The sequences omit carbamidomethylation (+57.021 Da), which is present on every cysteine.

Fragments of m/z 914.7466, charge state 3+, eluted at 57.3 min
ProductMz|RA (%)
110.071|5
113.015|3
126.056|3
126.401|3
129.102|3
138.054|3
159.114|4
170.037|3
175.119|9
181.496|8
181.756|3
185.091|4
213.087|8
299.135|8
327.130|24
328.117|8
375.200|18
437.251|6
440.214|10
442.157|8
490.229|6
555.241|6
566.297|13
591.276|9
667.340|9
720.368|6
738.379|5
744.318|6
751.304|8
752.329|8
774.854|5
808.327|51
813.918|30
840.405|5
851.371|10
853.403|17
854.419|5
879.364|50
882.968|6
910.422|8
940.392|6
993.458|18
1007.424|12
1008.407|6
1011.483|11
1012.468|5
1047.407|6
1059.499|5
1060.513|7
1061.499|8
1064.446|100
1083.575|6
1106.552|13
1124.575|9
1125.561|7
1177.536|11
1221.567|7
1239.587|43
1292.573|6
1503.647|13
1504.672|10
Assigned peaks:
y_1	175.119
y_3	375.200
y_4	490.229
y_5	591.276
y_6	751.304
y_7	808.327
y_8	879.364
y_9	1007.424
y_10	1064.446
y_11	1177.536
y_14	1503.647
y_14 2+	752.329
b_4	437.251
b_5	566.297
b_6	667.340
b_7	738.379
b_8	853.403
b_9	910.422
b_10	1011.483
b_12	1239.587
b_7-H2O	720.368
b_10-H2O	993.458
b_11-H2O	1106.552
b_12-H2O	1221.567
b_15-NH3 2+	774.854
a_2	159.114
int(DP-CO)	185.091
int(DP)	213.087
int(PDN)	327.130
int(DPD)	328.117
int(PDNI)	440.214
int(DPDN)	442.157
imm H	110.071
Suggested sequence: SVIHETADGTIDPDNIGQAGCTDAER
Confidence: near certain
Molecular formula: C110H176N34O46S | Monoisotopic mass: 2741.2199 Da | Precursor error: -0.7 ppm | Backbone bonds with an ion: 18 of 25 | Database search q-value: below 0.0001 | Taxon: Toxoplasma gondii | Neutral mass: 2741.218 Da

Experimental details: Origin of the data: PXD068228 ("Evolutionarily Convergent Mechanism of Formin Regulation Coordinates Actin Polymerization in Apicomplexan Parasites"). Sampled organism(s): Toxoplasma gondii ME49. The sample: strain: ME49; extract: in-gel tryptic digest. Proteolysis: trypsin. The instrument was Orbitrap Eclipse.